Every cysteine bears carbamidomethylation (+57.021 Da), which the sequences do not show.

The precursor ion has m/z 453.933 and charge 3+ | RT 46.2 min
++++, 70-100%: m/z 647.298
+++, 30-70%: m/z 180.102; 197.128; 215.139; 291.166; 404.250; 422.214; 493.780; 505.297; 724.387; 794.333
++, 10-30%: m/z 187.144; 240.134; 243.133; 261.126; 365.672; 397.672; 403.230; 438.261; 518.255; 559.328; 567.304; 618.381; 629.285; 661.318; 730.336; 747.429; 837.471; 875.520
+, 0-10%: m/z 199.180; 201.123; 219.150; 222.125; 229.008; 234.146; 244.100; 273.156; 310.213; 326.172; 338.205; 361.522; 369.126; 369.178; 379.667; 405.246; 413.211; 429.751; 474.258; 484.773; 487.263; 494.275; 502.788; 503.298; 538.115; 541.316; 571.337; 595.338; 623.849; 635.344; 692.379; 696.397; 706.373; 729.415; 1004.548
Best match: ELIQ(deam)KELTIGSK
Match probability: 99%
Close rivals: none in contention
PTMs: deamidation on Q4; Formula: C60H106N14O21; Calculated monoisotopic mass: 1358.7657 Da; Cleavages seen: 9 of 11; Protein match: Protein S100-A6 (S100A6, P06703); Protein positions: 36-47; Organism: Homo sapiens; Order not shown by the fragments: E1-L2, S11-K12
Peak identities:
  215.139 a2
  234.146 y2
  243.133 b2
  273.156 y3-H2O
  291.166 y3
  338.205 b3-H2O
  404.250 y4
  429.751 y8-NH3 2+
  438.261 y8 2+
  493.780 y9-H2O 2+
  494.275 y9-NH3 2+
  502.788 y9 2+
  505.297 y5
  559.328 y10 2+
  595.338 b5-H2O
  618.381 y6
  724.387 b6-H2O
  729.415 y7-H2O
  747.429 y7
  837.471 b7-H2O
  875.520 y8
  1004.548 y9

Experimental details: The sample is from Homo sapiens. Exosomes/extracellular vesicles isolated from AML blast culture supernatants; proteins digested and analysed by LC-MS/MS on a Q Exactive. Sample conditions: material: exosomes (extracellular vesicles) from AML blasts; clinical group: acute myeloid leukemia; method: LC-MS/MS, Q Exactive. Proteins were cut into peptides with trypsin. The data were collected using HCD fragmentation.